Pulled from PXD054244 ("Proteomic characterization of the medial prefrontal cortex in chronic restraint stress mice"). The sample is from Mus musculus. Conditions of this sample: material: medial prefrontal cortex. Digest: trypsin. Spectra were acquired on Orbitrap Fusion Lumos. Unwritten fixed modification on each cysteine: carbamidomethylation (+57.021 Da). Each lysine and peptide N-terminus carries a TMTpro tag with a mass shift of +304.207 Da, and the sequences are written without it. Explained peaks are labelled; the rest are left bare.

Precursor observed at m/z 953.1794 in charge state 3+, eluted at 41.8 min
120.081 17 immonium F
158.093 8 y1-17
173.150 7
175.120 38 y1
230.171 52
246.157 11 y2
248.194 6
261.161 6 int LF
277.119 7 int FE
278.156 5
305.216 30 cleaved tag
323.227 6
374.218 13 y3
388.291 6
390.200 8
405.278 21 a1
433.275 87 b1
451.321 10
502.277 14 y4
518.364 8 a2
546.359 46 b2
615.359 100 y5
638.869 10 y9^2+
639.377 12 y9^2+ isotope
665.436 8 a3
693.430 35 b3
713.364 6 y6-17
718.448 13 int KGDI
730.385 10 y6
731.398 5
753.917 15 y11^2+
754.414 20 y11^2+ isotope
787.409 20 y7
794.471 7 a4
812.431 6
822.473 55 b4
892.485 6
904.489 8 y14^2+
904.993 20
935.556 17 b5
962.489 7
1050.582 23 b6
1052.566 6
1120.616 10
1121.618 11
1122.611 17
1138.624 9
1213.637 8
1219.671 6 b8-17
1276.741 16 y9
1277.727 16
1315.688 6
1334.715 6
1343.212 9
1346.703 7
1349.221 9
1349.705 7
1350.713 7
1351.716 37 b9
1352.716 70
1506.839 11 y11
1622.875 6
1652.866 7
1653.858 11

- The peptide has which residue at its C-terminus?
  Arginine (R).

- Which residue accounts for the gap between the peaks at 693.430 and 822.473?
  The interval measures 129.043 and matches glutamate (E), residue mass 129.043.

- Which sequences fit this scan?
  QLFEIDSVDTEGKGDIQQAR
Conf.: 99%
Close rivals: none

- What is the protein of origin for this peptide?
  BAG family molecular chaperone regulator 5 (Bag5, Q8CI32), residues 49 to 68.

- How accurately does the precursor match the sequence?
  We calculate m/z 953.1778, so the error is +1.7 ppm.

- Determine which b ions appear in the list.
  b1, b2, b3, b4, b5, b6 and b9.